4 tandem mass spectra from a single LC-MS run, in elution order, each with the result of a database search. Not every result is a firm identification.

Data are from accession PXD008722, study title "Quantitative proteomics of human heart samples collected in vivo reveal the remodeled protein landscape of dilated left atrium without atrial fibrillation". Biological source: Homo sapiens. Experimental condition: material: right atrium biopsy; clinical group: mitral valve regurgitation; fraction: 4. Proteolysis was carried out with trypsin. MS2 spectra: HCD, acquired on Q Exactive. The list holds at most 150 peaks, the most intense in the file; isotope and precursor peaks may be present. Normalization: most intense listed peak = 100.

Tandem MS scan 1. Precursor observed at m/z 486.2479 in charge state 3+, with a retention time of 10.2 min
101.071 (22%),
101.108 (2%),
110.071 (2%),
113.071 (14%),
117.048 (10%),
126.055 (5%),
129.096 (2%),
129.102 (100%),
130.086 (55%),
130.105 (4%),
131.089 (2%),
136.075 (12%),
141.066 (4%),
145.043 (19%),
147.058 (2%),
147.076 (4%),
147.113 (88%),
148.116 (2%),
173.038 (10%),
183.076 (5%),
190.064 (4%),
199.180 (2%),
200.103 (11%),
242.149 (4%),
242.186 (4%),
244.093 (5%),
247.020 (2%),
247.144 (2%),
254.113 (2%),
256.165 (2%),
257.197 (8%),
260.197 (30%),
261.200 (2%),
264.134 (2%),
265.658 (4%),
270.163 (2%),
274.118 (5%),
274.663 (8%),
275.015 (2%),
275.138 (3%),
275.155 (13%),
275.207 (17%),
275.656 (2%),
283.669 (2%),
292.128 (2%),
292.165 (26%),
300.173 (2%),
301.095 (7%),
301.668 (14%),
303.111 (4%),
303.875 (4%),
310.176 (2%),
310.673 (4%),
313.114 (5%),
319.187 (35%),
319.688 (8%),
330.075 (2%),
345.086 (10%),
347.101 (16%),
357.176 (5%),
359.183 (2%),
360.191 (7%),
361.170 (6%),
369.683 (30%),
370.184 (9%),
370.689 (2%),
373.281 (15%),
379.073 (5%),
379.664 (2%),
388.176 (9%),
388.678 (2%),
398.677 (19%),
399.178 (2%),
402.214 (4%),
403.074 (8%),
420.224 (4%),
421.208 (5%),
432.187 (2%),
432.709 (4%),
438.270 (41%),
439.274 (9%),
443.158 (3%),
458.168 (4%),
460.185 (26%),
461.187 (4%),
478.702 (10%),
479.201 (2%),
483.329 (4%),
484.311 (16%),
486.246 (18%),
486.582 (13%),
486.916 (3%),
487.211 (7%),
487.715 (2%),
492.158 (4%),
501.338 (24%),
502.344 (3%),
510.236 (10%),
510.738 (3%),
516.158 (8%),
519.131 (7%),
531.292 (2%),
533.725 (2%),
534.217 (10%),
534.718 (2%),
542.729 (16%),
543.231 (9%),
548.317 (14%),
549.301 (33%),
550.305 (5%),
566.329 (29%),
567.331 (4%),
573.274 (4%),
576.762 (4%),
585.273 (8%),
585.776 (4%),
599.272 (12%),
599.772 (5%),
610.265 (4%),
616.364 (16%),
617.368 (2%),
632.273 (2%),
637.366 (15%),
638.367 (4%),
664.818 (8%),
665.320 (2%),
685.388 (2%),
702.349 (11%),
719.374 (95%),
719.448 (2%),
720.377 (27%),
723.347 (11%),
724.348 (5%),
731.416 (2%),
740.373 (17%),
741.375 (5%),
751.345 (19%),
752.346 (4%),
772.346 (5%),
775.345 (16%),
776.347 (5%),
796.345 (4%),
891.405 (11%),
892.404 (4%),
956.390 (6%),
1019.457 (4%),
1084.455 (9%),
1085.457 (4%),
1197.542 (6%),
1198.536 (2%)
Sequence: KC[+57.0215]TQGAYM[+15.9949]QLLK
Match confidence: medium, 65%
Could also be: anything else - very low, 35%
Fragment matches:
m/z 147.113: y(1)
m/z 260.197: y(2)
m/z 373.281: y(3)
m/z 501.338: y(4)
m/z 664.818: y(11)²⁺
m/z 956.390: b(8)
m/z 478.702: b(8)²⁺
m/z 1084.455: b(9)
m/z 542.729: b(9)²⁺
m/z 1197.542: b(10)
m/z 599.272: b(10)²⁺
m/z 129.102: y(1)-H2O
m/z 130.086: y(1)-NH3
m/z 242.186: y(2)-H2O
m/z 483.329: y(4)-H2O
m/z 484.311: y(4)-NH3
m/z 533.725: b(9)-H2O²⁺
m/z 534.217: b(9)-NH3²⁺
m/z 101.108: a(1)
m/z 486.246: prec³⁺
m/z 292.128: internal-GAY
m/z 101.071: immonium Q
m/z 136.075: immonium Y
m/z 130.105: y(1)-H2O+i
m/z 131.089: y(1)-NH3+i
m/z 148.116: y(1)+i
m/z 261.200: y(2)+i
m/z 479.201: b(8)²⁺+i
m/z 486.582: prec³⁺+i
m/z 486.916: prec³⁺+2i
m/z 502.344: y(4)+i
m/z 534.718: b(9)-NH3²⁺+i
m/z 543.231: b(9)²⁺+i
m/z 599.772: b(10)²⁺+i
m/z 665.320: y(11)²⁺+i
m/z 1085.457: b(9)+i
m/z 1198.536: b(10)+i

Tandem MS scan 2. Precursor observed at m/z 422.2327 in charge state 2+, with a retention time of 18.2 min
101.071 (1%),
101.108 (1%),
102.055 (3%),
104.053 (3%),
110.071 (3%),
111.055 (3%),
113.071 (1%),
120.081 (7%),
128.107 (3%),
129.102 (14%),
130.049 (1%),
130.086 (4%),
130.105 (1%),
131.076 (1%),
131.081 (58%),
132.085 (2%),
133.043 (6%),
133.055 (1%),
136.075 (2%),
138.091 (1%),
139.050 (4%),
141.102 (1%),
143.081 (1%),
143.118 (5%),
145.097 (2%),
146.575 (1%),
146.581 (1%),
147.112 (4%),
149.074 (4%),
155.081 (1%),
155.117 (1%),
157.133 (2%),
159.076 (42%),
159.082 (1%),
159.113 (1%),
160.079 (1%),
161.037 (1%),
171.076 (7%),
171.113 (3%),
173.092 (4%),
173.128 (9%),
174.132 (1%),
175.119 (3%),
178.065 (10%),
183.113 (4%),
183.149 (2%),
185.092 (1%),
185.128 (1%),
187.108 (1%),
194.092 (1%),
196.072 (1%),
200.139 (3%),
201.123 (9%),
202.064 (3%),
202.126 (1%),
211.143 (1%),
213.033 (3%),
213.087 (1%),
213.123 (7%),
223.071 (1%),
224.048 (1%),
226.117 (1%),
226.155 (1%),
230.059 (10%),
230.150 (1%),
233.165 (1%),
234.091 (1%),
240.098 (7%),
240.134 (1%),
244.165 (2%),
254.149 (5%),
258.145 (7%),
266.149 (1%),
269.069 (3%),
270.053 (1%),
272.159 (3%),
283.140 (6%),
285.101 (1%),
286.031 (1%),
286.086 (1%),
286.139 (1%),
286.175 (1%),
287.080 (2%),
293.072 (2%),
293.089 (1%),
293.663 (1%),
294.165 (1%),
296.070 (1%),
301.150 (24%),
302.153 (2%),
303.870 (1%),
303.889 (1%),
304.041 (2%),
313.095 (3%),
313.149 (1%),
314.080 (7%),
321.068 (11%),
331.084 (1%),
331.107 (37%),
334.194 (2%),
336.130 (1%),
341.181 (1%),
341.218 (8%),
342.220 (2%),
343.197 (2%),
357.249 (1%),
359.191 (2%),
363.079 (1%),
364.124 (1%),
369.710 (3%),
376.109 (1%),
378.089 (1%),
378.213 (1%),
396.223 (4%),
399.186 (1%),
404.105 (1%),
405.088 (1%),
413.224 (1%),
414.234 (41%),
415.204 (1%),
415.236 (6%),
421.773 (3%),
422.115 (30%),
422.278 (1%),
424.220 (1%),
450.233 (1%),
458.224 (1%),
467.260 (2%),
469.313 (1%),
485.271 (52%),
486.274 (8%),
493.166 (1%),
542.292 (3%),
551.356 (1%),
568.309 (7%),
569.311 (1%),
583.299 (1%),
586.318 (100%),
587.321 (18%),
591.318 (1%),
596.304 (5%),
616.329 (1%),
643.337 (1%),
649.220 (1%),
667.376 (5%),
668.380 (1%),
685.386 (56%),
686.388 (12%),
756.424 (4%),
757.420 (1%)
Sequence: SLGTQP[+15.9949]PK
Match confidence: low, 40%
Could also be: anything else - low, 60%
Fragment matches:
m/z 147.112: y(1)
m/z 244.165: y(2)
m/z 485.271: y(4)
m/z 586.318: y(5)
m/z 293.663: y(5)²⁺
m/z 643.337: y(6)
m/z 756.424: y(7)
m/z 201.123: b(2)
m/z 258.145: b(3)
m/z 359.191: b(4)
m/z 129.102: y(1)-H2O
m/z 130.086: y(1)-NH3
m/z 226.155: y(2)-H2O
m/z 467.260: y(4)-H2O
m/z 568.309: y(5)-H2O
m/z 369.710: y(7)-H2O²⁺
m/z 183.113: b(2)-H2O
m/z 240.134: b(3)-H2O
m/z 341.181: b(4)-H2O
m/z 173.128: a(2)
m/z 230.150: a(3)
m/z 413.224: prec-H2O²⁺
m/z 254.149: internal-LGT-H2O
m/z 272.159: internal-LGT
m/z 101.071: immonium Q
m/z 101.108: immonium K
m/z 130.105: y(1)-H2O+i
m/z 174.132: a(2)+i
m/z 202.126: b(2)+i
m/z 294.165: y(5)²⁺+i
m/z 486.274: y(4)+i
m/z 569.311: y(5)-H2O+i
m/z 587.321: y(5)+i

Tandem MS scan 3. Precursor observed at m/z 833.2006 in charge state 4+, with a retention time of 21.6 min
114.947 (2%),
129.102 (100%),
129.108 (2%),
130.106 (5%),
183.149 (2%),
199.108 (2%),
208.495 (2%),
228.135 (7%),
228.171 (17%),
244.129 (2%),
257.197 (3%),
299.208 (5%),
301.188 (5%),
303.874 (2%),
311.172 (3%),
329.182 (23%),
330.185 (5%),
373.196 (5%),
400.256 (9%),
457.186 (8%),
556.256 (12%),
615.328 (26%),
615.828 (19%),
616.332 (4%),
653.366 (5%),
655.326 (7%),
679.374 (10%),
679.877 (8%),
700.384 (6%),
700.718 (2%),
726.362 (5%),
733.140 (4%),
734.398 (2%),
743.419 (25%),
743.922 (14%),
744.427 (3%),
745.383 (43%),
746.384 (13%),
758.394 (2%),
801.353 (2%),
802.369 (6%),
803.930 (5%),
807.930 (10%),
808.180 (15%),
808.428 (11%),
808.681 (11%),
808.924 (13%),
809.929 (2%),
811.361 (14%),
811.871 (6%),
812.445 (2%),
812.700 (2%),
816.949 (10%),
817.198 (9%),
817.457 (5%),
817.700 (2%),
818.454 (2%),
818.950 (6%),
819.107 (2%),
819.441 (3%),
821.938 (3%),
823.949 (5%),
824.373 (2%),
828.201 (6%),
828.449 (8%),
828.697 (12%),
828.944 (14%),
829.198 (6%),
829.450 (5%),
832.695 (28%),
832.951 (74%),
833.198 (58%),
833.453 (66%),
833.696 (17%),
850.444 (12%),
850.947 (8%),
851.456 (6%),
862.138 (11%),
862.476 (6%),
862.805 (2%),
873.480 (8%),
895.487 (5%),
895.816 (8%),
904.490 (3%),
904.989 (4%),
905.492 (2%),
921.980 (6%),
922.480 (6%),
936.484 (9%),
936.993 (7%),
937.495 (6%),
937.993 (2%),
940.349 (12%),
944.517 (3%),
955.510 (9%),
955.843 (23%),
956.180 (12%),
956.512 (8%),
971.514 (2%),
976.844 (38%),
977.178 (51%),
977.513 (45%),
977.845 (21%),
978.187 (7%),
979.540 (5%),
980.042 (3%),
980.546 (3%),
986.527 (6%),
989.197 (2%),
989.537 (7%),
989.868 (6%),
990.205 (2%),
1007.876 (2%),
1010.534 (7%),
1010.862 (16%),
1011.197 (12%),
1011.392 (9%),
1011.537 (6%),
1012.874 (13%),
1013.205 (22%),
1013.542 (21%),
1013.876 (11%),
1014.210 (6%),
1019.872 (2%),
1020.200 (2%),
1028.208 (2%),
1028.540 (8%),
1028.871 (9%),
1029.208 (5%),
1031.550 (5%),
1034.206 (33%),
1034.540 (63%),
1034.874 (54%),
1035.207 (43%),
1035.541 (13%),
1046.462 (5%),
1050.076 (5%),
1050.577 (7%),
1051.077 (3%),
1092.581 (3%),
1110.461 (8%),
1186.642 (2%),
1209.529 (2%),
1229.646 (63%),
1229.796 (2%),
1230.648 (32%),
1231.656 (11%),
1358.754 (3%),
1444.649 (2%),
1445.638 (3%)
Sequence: VKATPM[+15.9949]PSRPSTTPFIDKKPTSAKPSSTTPR as its M+2 isotope
Match confidence: medium, 80%
Could also be: VKATPMPSRP[+15.9949]STTPFIDKKPTSAKPSSTTPR as its M+2 isotope - very low, 5%; VKATPMP[+15.9949]SRPSTTPFIDKKPTSAKPSSTTPR as its M+2 isotope - very low, 5%
Fragment matches under the best match:
m/z 745.383: y(7)
m/z 373.196: y(7)²⁺
m/z 873.480: y(8)
m/z 944.517: y(9)
m/z 1031.550: y(10)
m/z 1229.646: y(12)
m/z 615.328: y(12)²⁺
m/z 679.374: y(13)²⁺
m/z 743.419: y(14)²⁺
m/z 979.540: y(18)²⁺
m/z 653.366: y(18)³⁺
m/z 895.487: y(25)³⁺
m/z 976.844: y(27)³⁺
m/z 1010.534: y(28)³⁺
m/z 1034.206: y(29)³⁺
m/z 228.171: b(2)
m/z 299.208: b(3)
m/z 400.256: b(4)
m/z 734.398: b(14)²⁺
m/z 807.930: b(15)²⁺
m/z 921.980: b(17)²⁺
m/z 1050.076: b(19)²⁺
m/z 700.384: b(19)³⁺
m/z 819.107: b(23)³⁺
m/z 828.201: prec-H2O⁴⁺
m/z 828.449: prec-NH3⁴⁺
m/z 832.695: prec⁴⁺
m/z 199.108: internal-TP
m/z 244.129: internal-DK
m/z 257.197: internal-KK
m/z 301.188: internal-KAT
m/z 615.828: y(12)²⁺+i
m/z 616.332: y(12)²⁺+2i
m/z 679.877: y(13)²⁺+i
m/z 700.718: b(19)³⁺+i
m/z 743.922: y(14)²⁺+i
m/z 744.427: y(14)²⁺+2i
m/z 746.384: y(7)+i
m/z 808.428: b(15)²⁺+i
m/z 808.924: b(15)²⁺+2i
m/z 819.441: b(23)³⁺+i
m/z 828.697: prec-NH3⁴⁺+i
m/z 828.944: prec-NH3⁴⁺+2i
m/z 829.198: prec-NH3⁴⁺+3i
m/z 832.951: prec⁴⁺+i
m/z 833.198: prec⁴⁺+2i
m/z 833.453: prec⁴⁺+3i
m/z 895.816: y(25)³⁺+i
m/z 922.480: b(17)²⁺+i
m/z 977.178: y(27)³⁺+i
m/z 977.513: y(27)³⁺+2i
m/z 977.845: y(27)³⁺+3i
m/z 980.042: y(18)²⁺+i
m/z 980.546: y(18)²⁺+2i
m/z 1010.862: y(28)³⁺+i
m/z 1011.197: y(28)³⁺+2i
m/z 1011.537: y(28)³⁺+3i
m/z 1034.540: y(29)³⁺+i
m/z 1034.874: y(29)³⁺+2i
m/z 1035.207: y(29)³⁺+3i
m/z 1050.577: b(19)²⁺+i
m/z 1051.077: b(19)²⁺+2i
m/z 1230.648: y(12)+i
m/z 1231.656: y(12)+2i

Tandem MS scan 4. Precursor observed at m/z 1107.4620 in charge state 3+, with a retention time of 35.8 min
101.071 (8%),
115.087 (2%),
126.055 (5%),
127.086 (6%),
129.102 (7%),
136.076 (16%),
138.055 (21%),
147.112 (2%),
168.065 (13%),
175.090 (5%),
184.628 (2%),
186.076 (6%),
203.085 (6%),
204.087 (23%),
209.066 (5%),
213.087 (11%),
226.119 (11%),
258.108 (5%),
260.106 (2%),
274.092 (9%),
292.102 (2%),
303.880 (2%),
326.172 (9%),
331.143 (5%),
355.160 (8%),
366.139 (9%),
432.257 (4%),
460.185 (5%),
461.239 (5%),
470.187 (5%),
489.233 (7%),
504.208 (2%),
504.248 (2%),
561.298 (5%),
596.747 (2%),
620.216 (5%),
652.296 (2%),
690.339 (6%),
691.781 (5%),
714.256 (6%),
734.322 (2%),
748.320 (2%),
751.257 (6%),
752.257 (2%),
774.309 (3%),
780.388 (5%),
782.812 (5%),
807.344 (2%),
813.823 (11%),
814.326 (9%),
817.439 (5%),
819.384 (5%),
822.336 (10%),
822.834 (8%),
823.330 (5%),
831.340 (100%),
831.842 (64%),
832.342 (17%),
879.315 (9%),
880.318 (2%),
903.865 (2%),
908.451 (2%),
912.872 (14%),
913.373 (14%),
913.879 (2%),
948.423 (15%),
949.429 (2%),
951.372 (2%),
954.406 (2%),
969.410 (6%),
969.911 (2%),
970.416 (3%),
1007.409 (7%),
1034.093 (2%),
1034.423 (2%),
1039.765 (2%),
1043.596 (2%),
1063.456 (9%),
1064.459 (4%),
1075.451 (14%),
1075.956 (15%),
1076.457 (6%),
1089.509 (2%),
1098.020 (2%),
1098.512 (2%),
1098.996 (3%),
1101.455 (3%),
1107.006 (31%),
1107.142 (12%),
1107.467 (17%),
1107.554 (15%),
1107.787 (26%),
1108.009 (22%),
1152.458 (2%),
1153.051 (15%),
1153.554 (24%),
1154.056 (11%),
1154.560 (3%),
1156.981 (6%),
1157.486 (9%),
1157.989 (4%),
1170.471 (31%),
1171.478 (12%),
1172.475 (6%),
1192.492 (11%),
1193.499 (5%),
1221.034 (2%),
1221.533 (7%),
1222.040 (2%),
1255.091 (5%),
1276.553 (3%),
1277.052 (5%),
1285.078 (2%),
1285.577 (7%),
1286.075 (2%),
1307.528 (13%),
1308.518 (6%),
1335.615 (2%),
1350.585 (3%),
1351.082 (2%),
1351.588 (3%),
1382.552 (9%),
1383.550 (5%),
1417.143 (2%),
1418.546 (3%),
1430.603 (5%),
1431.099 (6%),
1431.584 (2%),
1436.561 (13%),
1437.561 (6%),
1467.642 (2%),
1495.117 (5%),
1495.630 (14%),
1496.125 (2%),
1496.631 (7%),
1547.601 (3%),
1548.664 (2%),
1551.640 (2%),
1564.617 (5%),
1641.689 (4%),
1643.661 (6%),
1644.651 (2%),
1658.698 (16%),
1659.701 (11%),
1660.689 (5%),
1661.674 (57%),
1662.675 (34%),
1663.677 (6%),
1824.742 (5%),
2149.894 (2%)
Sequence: AMQEC[+57.0215]MQKYPDLYPQEDEDEEEEREK as its M+1 isotope
Match confidence: high, 99%
Modifications: carbamidomethylation on C5
Intensity explained: 69%
Bond coverage: 22 of 25
Fragment matches:
m/z 147.112: y(1)
m/z 432.257: y(3)
m/z 561.298: y(4)
m/z 690.339: y(5)
m/z 819.384: y(6)
m/z 948.423: y(7)
m/z 1063.456: y(8)
m/z 1192.492: y(9)
m/z 596.747: y(9)²⁺
m/z 1307.528: y(10)
m/z 1436.561: y(11)
m/z 1564.617: y(12)
m/z 782.812: y(12)²⁺
m/z 1661.674: y(13)
m/z 831.340: y(13)²⁺
m/z 1824.742: y(14)
m/z 912.872: y(14)²⁺
m/z 969.410: y(15)²⁺
m/z 2149.894: y(17)
m/z 1075.451: y(17)²⁺
m/z 1156.981: y(18)²⁺
m/z 1221.034: y(19)²⁺
m/z 1350.585: y(21)²⁺
m/z 1430.603: y(22)²⁺
m/z 1495.117: y(23)²⁺
m/z 1039.765: y(24)³⁺
m/z 203.085: b(2)
m/z 331.143: b(3)
m/z 460.185: b(4)
m/z 620.216: b(5)
m/z 751.257: b(6)
m/z 879.315: b(7)
m/z 1007.409: b(8)
m/z 504.208: b(8)²⁺
m/z 1170.471: b(9)
m/z 1382.552: b(11)
m/z 691.781: b(11)²⁺
m/z 1495.630: b(12)
m/z 748.320: b(12)²⁺
m/z 1658.698: b(13)
m/z 129.102: y(1)-H2O
m/z 1418.546: y(11)-H2O
m/z 1547.601: y(12)-NH3
m/z 774.309: y(12)-NH3²⁺
m/z 1643.661: y(13)-H2O
m/z 822.336: y(13)-H2O²⁺
m/z 903.865: y(14)-H2O²⁺
m/z 1276.553: y(20)-NH3²⁺
m/z 1152.458: b(9)-H2O
m/z 1641.689: b(13)-NH3
m/z 175.090: a(2)
m/z 1467.642: a(12)
m/z 1101.455: prec-NH3³⁺
m/z 213.087: internal-PD
m/z 226.119: internal-PQ
m/z 258.108: internal-QE
m/z 260.106: internal-MQ
m/z 326.172: internal-PDL
m/z 355.160: internal-PQE
m/z 470.187: internal-PQED
m/z 489.233: internal-YPDL
m/z 504.248: internal-KYPD
m/z 714.256: internal-PQEDED
m/z 101.071: immonium Q
m/z 136.076: immonium Y
m/z 752.257: b(6)+i
m/z 822.834: y(13)-H2O²⁺+i
m/z 823.330: y(13)-H2O²⁺+2i
m/z 831.842: y(13)²⁺+i
m/z 832.342: y(13)²⁺+2i
m/z 880.318: b(7)+i
m/z 913.373: y(14)²⁺+i
m/z 913.879: y(14)²⁺+2i
m/z 949.429: y(7)+i
m/z 969.911: y(15)²⁺+i
m/z 970.416: y(15)²⁺+2i
m/z 1064.459: y(8)+i
m/z 1075.956: y(17)²⁺+i
m/z 1076.457: y(17)²⁺+2i
m/z 1157.486: y(18)²⁺+i
m/z 1157.989: y(18)²⁺+2i
m/z 1171.478: b(9)+i
m/z 1172.475: b(9)+2i
m/z 1193.499: y(9)+i
m/z 1221.533: y(19)²⁺+i
m/z 1222.040: y(19)²⁺+2i
m/z 1277.052: y(20)-NH3²⁺+i
m/z 1351.082: y(21)²⁺+i
m/z 1351.588: y(21)²⁺+2i
m/z 1383.550: b(11)+i
m/z 1431.099: y(22)²⁺+i
m/z 1437.561: y(11)+i
m/z 1496.631: b(12)+i
m/z 1659.701: b(13)+i
m/z 1662.675: y(13)+i
m/z 1663.677: y(13)+2i